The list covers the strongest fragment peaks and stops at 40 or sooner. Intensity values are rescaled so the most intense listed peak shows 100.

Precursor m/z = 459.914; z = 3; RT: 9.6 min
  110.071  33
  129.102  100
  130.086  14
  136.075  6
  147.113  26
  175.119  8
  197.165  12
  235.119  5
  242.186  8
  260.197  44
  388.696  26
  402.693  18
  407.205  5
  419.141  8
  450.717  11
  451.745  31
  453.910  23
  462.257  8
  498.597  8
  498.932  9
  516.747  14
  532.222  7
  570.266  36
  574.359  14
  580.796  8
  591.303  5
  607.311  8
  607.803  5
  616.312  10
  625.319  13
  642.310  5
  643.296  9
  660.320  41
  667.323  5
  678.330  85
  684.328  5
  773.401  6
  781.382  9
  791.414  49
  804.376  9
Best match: SRYYPHIDKAK (99%)
Elemental formula: C63H96N18O17
Intensity explained: 46%
Organism: Akkermansia muciniphila
Residues the ladder does not order: S1-Y3, I7-D8
Explained peaks:
147.11 → y1
574.36 → y5
407.21 → b3
570.27 → b4
667.32 → b5
804.38 → b6
402.69 → b6²⁺
516.75 → b8²⁺
580.80 → b9²⁺
616.31 → b10²⁺
129.10 → y1-H2O
130.09 → y1-NH3
450.72 → b7-NH3²⁺
607.31 → b10-H2O²⁺
607.80 → b10-NH3²⁺
453.91 → precursor-H2O³⁺
110.07 → immonium H
136.08 → immonium Y
Looks chimeric with: KISESDLK [z=2] - b2 242.19, y2 260.20, y4 462.26, b6 660.32, y6 678.33, b7 773.40, y7 791.41

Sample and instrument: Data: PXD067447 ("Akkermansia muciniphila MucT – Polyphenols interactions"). Sample species: Akkermansia muciniphila ATCC BAA-835. Sample details: strain: MucT (ATCC BAA-835); material: cells; medium: basal medium; treatment: vehicle control; time: 21 h. Cleavage enzyme: trypsin. Tandem mass spectra were obtained on Orbitrap Exploris 480 by means of HCD fragmentation.